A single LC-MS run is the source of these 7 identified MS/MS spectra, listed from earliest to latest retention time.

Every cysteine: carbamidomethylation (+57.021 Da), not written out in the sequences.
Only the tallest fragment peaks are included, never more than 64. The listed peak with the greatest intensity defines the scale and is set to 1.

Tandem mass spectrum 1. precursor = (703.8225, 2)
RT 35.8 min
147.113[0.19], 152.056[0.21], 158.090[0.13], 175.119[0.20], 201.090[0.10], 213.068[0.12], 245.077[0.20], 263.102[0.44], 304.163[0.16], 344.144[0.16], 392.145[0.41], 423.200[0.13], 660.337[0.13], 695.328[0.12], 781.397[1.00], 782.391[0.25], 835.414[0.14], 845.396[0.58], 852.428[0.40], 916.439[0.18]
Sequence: FDEVAPSPNQM(ox)R
Confidence in the match: fairly high
Other contenders: none found
Labelled peaks:
| m/z | ion |
|---|---|
| 158.090 | y1-NH3 |
| 175.119 | y1 |
| 263.102 | b2 |
| 344.144 | int DEV |
| 392.145 | b3 |
| 423.200 | y7^2+ |
| 781.397 | y7-CH4SO |
| 845.396 | y7 |
| 852.428 | y8-CH4SO |
| 916.439 | y8 |

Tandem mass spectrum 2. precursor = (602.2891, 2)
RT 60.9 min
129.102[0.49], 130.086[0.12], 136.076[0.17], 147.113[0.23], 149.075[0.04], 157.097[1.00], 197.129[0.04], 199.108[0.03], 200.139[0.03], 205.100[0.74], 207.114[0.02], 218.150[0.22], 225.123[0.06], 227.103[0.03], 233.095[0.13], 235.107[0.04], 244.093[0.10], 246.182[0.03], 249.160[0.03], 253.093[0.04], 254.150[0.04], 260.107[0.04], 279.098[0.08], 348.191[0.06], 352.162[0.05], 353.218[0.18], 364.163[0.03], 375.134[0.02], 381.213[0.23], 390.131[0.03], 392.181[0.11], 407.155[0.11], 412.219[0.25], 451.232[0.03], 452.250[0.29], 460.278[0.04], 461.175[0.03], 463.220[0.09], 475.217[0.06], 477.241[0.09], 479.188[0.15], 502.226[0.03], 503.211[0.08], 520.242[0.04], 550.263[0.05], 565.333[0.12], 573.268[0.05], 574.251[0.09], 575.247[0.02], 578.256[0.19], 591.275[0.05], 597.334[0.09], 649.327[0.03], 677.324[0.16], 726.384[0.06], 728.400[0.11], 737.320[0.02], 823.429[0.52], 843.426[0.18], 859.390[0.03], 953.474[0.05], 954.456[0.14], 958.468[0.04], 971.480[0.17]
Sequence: TMQDYIAYAK
Confidence in the match: high
Other contenders: none found
Labelled peaks:
| m/z | ion |
|---|---|
| 129.102 | y1-H2O |
| 130.086 | y1-NH3 |
| 136.076 | immonium Y |
| 147.113 | y1 |
| 200.139 | y2-H2O |
| 205.100 | a2 |
| 218.150 | y2 |
| 233.095 | b2 |
| 348.191 | int YIA |
| 375.134 | int MQD |
| 381.213 | y3 |
| 392.181 | int DYI |
| 407.155 | int QDY |
| 452.250 | y4 |
| 463.220 | int DYIA |
| 477.241 | y8-H2O^2+ |
| 520.242 | int QDYI |
| 565.333 | y5 |
| 728.400 | y6 |
| 843.426 | y7 |
| 953.474 | y8-H2O |
| 954.456 | y8-NH3 |
| 971.480 | y8 |

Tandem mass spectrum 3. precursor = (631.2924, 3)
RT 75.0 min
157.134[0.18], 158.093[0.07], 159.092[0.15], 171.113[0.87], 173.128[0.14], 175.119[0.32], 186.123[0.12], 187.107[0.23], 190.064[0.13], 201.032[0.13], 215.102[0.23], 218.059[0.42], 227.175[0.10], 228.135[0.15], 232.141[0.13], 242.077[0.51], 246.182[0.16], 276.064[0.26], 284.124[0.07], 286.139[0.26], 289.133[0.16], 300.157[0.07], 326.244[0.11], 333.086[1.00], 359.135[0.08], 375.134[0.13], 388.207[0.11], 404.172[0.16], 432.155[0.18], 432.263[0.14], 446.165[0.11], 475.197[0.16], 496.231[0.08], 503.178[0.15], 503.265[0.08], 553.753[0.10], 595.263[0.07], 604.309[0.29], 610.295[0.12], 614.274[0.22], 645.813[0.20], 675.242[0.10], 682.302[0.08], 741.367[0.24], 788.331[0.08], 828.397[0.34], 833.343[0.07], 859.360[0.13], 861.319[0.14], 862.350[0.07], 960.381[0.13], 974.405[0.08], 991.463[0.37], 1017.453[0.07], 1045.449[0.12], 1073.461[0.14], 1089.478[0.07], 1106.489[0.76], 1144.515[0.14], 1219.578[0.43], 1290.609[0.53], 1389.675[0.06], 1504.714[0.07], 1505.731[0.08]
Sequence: AVGCDVAIDYSHGDWVK
Confidence in the match: high
Other contenders: none found
Labelled peaks:
| m/z | ion |
|---|---|
| 159.092 | immonium W |
| 171.113 | b2 |
| 187.107 | int DV-CO |
| 190.064 | int GC-CO |
| 215.102 | int DV |
| 218.059 | int GC |
| 228.135 | b3 |
| 246.182 | y2 |
| 276.064 | int CD |
| 286.139 | int DVA |
| 300.157 | int AID |
| 333.086 | int GCD |
| 359.135 | int GDW |
| 375.134 | int CDV |
| 432.155 | int VGCD |
| 432.263 | y3 |
| 496.231 | y8^2+ |
| 553.753 | y9^2+ |
| 604.309 | y5 |
| 610.295 | y10^2+ |
| 645.813 | y11^2+ |
| 741.367 | y6 |
| 828.397 | y7 |
| 991.463 | y8 |
| 1089.478 | y9-NH3 |
| 1106.489 | y9 |
| 1219.578 | y10 |
| 1290.609 | y11 |
| 1389.675 | y12 |
| 1504.714 | y13 |

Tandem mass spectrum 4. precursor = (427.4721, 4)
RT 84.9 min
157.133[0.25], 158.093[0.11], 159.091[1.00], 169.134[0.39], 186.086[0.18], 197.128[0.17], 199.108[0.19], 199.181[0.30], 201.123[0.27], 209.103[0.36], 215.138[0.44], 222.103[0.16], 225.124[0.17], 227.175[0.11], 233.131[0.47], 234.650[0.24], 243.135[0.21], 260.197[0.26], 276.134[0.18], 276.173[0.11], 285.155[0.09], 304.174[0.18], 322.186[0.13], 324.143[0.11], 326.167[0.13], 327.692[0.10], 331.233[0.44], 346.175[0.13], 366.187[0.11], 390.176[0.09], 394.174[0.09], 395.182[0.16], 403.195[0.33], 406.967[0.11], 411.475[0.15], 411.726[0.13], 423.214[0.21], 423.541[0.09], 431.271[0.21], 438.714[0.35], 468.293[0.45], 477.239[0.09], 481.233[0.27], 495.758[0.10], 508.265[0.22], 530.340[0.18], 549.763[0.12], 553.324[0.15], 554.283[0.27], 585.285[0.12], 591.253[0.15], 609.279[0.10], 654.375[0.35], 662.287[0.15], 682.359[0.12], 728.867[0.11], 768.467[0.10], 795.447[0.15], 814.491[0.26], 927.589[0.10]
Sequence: M(ox)IELDHNALWHALK
Confidence in the match: fairly high
Other contenders: none found
Labelled peaks:
| m/z | ion |
|---|---|
| 159.091 | immonium W |
| 197.128 | b2-CH4SO |
| 233.131 | a2 |
| 234.650 | y4^2+ |
| 260.197 | y2 |
| 322.186 | int HAL |
| 327.692 | y5^2+ |
| 331.233 | y3 |
| 390.176 | b3 |
| 395.182 | int WHA |
| 411.475 | prec-CH4SO^4+ |
| 411.726 | prec-CH4SO^4+ 13C |
| 423.214 | prec-NH3^4+ |
| 468.293 | y4 |
| 508.265 | int ALWH |
| 554.283 | b5-CH4SO |
| 654.375 | y5 |

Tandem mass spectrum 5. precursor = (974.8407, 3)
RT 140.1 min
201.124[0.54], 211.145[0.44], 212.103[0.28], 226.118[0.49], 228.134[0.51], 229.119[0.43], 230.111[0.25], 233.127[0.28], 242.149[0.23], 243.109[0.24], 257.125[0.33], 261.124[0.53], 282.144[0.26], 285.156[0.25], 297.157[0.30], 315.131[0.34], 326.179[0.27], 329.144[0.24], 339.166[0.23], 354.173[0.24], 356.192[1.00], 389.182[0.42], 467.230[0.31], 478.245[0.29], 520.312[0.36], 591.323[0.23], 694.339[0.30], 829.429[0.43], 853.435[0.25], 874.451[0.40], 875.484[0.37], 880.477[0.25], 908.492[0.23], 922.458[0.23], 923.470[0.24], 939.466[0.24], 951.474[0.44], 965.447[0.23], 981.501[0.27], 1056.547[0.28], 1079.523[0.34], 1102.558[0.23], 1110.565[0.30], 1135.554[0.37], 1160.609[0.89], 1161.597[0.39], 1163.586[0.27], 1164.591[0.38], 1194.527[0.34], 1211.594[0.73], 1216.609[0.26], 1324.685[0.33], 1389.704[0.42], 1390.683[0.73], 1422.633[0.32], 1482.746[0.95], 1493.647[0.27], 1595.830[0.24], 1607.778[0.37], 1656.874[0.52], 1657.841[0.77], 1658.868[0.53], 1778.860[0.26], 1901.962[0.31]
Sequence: QVANALDVPLPVVLAEVDGHADAGGAGNPR
Confidence in the match: fairly high
Other contenders: none found
Labelled peaks:
| m/z | ion |
|---|---|
| 228.134 | b2 |
| 282.144 | b3-NH3 |
| 467.230 | b5-NH3 |
| 694.339 | b7-H2O |
| 908.492 | b9 |
| 951.474 | y20^2+ |
| 1056.547 | y22^2+ |
| 1163.586 | y24^2+ |
| 1194.527 | y13 |
| 1422.633 | y15 |
| 1901.962 | y20 |

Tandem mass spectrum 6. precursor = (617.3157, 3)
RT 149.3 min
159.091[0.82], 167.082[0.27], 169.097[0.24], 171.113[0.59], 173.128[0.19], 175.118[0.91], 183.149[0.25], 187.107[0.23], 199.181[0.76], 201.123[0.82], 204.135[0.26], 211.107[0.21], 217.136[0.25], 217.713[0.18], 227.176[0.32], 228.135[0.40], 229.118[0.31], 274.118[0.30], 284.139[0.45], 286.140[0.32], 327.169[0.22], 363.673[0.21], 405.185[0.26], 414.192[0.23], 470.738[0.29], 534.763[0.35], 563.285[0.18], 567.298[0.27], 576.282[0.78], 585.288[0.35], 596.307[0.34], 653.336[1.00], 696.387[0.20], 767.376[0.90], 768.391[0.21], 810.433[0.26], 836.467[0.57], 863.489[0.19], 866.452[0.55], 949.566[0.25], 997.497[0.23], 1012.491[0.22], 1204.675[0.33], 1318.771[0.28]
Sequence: LIDIDPWMVNPYFAR
Confidence in the match: fairly high
Other contenders: none found
Labelled peaks:
| m/z | ion |
|---|---|
| 159.091 | immonium W |
| 175.118 | y1 |
| 199.181 | a2 |
| 227.176 | b2 |
| 327.169 | y5^2+ |
| 653.336 | y5 |
| 767.376 | y6 |
| 866.452 | y7 |
| 997.497 | y8 |

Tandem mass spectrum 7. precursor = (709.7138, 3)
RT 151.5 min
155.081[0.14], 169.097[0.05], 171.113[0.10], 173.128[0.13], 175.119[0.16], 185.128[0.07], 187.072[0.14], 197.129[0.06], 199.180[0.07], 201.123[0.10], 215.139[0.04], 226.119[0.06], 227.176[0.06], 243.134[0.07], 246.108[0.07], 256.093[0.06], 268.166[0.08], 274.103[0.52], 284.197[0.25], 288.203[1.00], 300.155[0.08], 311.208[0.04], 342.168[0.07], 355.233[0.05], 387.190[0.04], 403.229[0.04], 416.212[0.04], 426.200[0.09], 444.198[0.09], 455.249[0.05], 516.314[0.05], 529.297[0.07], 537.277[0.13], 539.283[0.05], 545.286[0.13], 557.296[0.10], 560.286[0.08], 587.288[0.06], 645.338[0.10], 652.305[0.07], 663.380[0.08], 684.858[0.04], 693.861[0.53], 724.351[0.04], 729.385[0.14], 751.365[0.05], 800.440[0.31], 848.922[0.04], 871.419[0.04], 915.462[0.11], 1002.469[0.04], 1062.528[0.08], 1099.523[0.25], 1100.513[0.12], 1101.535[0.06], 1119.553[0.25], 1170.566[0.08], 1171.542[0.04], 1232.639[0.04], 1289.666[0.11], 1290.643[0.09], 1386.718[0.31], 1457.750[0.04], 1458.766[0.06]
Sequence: SGELGLIAPGLGFDHFLDLR
Confidence in the match: high
Other contenders: none found
Labelled peaks:
| m/z | ion |
|---|---|
| 155.081 | int PG |
| 169.097 | int AP |
| 171.113 | int LG |
| 175.119 | y1 |
| 185.128 | int IA |
| 187.072 | int GE |
| 199.180 | int LI-CO |
| 215.139 | int EL-CO |
| 226.119 | int APG |
| 227.176 | int LI |
| 243.134 | int EL |
| 246.108 | a3 |
| 256.093 | b3-H2O |
| 268.166 | int PGL |
| 274.103 | b3 |
| 284.197 | int LGL |
| 288.203 | y2 |
| 300.155 | int GEL |
| 355.233 | int GLIA |
| 387.190 | b4 |
| 403.229 | y3 |
| 426.200 | b5-H2O |
| 516.314 | y4 |
| 529.297 | a6 |
| 539.283 | b6-H2O |
| 557.296 | b6 |
| 560.286 | y9^2+ |
| 645.338 | y11^2+ |
| 663.380 | y5 |
| 684.858 | y12-H2O^2+ |
| 693.861 | y12^2+ |
| 729.385 | y13^2+ |
| 800.440 | y6 |
| 915.462 | y7 |
| 1062.528 | y8 |
| 1101.535 | y9-H2O |
| 1119.553 | y9 |
| 1232.639 | y10 |
| 1289.666 | y11 |
| 1386.718 | y12 |
| 1457.750 | y13 |
| 1458.766 | y13 13C |

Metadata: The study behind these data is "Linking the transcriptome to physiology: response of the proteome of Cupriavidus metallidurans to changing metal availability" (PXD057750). The sample was prepared from Cupriavidus metallidurans CH34. Sample conditions: medium: Tris-buffered mineral salt medium with sodium gluconate. Cleavage enzyme: trypsin. The fragmentation method was HCD, and the measurements were made on Orbitrap Exploris 480.